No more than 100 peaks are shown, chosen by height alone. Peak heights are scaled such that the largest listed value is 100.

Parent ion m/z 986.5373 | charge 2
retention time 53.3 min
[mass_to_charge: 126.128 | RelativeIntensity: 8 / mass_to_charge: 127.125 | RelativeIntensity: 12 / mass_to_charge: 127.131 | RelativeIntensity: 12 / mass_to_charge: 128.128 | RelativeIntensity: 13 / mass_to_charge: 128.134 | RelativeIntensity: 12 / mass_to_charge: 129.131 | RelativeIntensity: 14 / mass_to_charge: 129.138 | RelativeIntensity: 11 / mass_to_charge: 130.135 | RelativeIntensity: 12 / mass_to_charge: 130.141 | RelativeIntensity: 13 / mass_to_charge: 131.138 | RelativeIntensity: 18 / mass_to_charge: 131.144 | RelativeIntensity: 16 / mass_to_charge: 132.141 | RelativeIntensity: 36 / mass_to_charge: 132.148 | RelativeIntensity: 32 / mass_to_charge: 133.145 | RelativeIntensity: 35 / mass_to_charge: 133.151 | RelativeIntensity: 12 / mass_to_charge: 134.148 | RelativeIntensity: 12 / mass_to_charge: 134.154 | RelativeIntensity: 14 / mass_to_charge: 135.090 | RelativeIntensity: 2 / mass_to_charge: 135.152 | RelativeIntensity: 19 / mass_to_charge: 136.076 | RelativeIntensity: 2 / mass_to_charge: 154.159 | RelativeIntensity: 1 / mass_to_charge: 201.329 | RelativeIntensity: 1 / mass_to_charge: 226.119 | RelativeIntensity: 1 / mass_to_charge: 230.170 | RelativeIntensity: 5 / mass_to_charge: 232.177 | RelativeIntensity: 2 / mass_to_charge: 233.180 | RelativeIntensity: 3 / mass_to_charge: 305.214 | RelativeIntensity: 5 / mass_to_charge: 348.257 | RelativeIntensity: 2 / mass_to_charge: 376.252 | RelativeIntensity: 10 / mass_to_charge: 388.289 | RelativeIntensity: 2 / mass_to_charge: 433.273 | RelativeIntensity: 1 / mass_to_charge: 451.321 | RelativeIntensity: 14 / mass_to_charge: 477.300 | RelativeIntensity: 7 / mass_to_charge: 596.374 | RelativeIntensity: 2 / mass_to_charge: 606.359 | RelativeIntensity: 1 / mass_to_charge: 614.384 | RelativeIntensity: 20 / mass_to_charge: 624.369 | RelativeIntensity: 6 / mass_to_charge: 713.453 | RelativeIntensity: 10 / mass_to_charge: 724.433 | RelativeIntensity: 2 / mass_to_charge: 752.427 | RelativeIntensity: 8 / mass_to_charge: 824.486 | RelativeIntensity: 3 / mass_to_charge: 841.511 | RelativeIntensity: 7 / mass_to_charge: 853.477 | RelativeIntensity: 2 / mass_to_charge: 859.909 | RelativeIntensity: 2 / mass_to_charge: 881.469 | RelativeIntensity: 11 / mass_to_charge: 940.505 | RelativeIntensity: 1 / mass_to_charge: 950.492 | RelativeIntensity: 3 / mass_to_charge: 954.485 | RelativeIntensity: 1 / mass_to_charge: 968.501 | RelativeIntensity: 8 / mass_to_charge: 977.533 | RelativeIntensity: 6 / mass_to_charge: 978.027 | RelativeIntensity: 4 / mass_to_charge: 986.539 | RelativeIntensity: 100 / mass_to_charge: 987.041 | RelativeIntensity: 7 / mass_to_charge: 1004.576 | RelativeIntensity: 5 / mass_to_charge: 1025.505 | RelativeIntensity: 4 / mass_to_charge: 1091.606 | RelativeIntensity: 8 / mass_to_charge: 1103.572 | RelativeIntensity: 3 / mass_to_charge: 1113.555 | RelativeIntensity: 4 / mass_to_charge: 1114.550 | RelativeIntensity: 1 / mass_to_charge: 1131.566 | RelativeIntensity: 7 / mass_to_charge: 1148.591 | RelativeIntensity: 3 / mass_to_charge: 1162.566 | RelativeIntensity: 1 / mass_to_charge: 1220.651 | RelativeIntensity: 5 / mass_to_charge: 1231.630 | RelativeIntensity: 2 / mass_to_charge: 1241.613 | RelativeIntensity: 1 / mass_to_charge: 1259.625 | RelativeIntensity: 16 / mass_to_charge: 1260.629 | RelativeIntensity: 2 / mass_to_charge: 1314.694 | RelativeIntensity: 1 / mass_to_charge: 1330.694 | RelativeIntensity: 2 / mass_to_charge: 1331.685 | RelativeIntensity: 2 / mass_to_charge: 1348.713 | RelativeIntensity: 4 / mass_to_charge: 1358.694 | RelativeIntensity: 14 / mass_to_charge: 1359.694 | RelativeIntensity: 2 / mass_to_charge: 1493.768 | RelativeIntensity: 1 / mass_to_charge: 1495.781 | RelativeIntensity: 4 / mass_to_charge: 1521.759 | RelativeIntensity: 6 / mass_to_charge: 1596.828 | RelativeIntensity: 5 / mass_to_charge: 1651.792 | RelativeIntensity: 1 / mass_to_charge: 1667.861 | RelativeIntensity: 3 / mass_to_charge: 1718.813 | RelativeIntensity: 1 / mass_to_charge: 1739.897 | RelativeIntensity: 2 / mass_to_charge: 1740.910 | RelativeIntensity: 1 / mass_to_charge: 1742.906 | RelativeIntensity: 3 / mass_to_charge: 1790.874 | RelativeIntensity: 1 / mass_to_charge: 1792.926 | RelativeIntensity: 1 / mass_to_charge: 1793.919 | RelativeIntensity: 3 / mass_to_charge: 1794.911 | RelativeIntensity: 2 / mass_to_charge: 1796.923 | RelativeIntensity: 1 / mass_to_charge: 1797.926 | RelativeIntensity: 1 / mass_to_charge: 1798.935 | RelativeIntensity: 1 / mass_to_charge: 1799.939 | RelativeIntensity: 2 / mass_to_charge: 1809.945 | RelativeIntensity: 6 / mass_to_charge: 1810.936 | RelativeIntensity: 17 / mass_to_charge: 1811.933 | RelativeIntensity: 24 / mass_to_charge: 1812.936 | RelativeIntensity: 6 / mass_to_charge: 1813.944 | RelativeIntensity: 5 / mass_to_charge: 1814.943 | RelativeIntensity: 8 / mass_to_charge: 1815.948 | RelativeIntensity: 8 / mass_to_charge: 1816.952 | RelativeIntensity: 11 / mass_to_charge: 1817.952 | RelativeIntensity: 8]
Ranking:
#1 [TMTpro]-ATFQESYQVYK[TMTpro] (prob. 0.99)
Modifications: a TMTpro tag on the N-terminus and a TMTpro tag on K11; Elemental formula: C79[13C]14H140N16[15N]4O26; Precursor mass error: +0.1 ppm; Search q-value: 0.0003; Protein's organism: Mus musculus; Residues the ladder does not order: none
Assignments:
reporter ion	126.128
reporter ion	127.125
reporter ion	127.131
reporter ion	128.128
reporter ion	128.134
reporter ion	129.131
reporter ion	129.138
reporter ion	130.135
reporter ion	130.141
reporter ion	131.138
reporter ion	131.144
reporter ion	132.141
reporter ion	132.148
reporter ion	133.145
reporter ion	133.151
reporter ion	134.148
reporter ion	134.154
reporter ion	135.152
imm(Y)	136.076
whole tag	305.214
a1	348.257
b1	376.252
y1	451.321
b2	477.300
a3	596.374
b3-H2O	606.359
y2	614.384
b3	624.369
y3	713.453
a4	724.433
b4	752.427
y4-NH3	824.486
y4	841.511
a5	853.477
b5	881.469
a6	940.505
b6-H2O	950.492
b6	968.501
prec-H2O++	977.533
prec-H2O++ isotope	978.027
prec++	986.539
prec++ isotope	987.041
y5	1004.576
y6	1091.606
a7	1103.572
b7-H2O	1113.555
b7-H2O isotope	1114.550
b7	1131.566
y7	1220.651
a8	1231.630
b8-H2O	1241.613
b8	1259.625
b8 isotope	1260.629
y8-H2O	1330.694
y8	1348.713
b9	1358.694
b9 isotope	1359.694
a10	1493.768
y9	1495.781
b10	1521.759
y10	1596.828

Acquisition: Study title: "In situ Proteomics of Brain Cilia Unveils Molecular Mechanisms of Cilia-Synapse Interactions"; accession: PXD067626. Species of origin: Mus musculus. Conditions of this sample: extract: streptavidin-enriched biotinylated proteins; fraction: fraction 7. Peptides were generated by digestion with trypsin. Fragmentation = HCD.